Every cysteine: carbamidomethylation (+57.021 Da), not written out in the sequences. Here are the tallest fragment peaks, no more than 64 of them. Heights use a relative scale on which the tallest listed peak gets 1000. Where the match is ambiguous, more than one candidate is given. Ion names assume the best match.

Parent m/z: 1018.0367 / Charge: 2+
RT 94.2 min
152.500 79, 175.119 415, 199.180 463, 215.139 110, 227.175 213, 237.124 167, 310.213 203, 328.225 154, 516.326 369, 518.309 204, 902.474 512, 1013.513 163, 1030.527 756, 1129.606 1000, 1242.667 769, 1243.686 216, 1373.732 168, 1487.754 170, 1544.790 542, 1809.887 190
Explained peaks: 175.119 [y1 +R] | 516.326 [y4 +NVK] | 902.474 [y7 +EQE] | 1030.527 [y8 +Q] | 1129.606 [y9 +V] | 1242.667 [y10 +L] | 1373.732 [y11 +M] | 1487.754 [y12 +N] | 1544.790 [y13 +G] | 227.175 [b2 +LL] | 328.225 [b3 +T] | 1013.513 [y8-NH3] | 310.213 [b3-H2O] | 199.180 [a2] | 215.139 [int(LT)]
Sequence: LLTYGNMLVQEQENVKR
Match confidence: very strong
Modified residues: none | Formula: C88H147N25O28S | Error: +1.0 ppm | Cleavages seen: 11 of 16 | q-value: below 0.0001 | Taxon: Glycine max | Residues the ladder does not order: E11-E13, N14-K16

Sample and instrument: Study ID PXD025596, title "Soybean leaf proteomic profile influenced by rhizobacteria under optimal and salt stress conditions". The sample was obtained from Glycine max. The sample was digested using trypsin. Analysis was carried out on Q Exactive HF.